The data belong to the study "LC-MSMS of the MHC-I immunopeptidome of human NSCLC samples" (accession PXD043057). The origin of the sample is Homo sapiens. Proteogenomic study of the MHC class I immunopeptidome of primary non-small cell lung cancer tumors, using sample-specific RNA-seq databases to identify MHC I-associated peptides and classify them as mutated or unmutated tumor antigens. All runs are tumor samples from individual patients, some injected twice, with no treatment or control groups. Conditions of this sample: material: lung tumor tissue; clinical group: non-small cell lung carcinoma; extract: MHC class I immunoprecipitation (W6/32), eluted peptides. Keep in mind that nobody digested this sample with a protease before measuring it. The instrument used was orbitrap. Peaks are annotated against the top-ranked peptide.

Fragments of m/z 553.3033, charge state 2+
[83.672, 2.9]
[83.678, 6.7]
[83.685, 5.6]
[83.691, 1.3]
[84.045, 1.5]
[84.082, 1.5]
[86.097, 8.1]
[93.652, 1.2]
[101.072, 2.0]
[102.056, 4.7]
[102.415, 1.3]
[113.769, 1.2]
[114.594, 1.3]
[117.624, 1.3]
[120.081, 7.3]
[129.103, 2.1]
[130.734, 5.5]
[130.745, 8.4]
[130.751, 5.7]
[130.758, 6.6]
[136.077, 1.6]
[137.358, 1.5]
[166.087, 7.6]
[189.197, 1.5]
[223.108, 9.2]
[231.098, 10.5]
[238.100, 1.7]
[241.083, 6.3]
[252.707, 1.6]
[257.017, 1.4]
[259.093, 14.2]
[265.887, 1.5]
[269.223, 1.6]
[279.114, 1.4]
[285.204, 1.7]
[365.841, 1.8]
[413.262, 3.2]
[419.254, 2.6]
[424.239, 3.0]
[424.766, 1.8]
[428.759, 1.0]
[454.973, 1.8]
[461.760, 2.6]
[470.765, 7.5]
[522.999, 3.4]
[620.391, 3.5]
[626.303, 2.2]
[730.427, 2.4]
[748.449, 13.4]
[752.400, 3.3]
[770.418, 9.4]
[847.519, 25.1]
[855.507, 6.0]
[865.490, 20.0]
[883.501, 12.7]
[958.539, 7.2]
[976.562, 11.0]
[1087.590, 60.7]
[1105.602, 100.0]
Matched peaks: {"immonium E-H2O": 84.045, "immonium K-NH3": 84.082, "immonium L/I": 86.097, "immonium Q": 101.072, "a1": 102.056, "immonium F": 120.081, "y1": 166.087, "y2": 223.108, "a2": 231.098, "b2-H2O": 241.083, "b2": 259.093, "internal RK": 285.204, "internal QRK": 413.262, "b8-H2O++": 461.760, "b8++": 470.765, "y5": 620.391, "y6": 748.449, "b6": 770.418, "y7": 847.519, "a7": 855.507, "b7-H2O": 865.490, "b7": 883.501, "y8": 976.562, "p": 1105.602}
Possible peptides:
* EEVQRKLGF, probability 0.99
PTMs: none; Molecular formula: C49H80N14O15; Intensity explained: 65%; Bond coverage: 7 of 8; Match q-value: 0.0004; From protein: Interferon-induced protein 44 (IFI44, Q8TCB0); Protein's organism: Homo sapiens; Observed mass: 1104.592 Da; Stretches of unproven order: R5-K6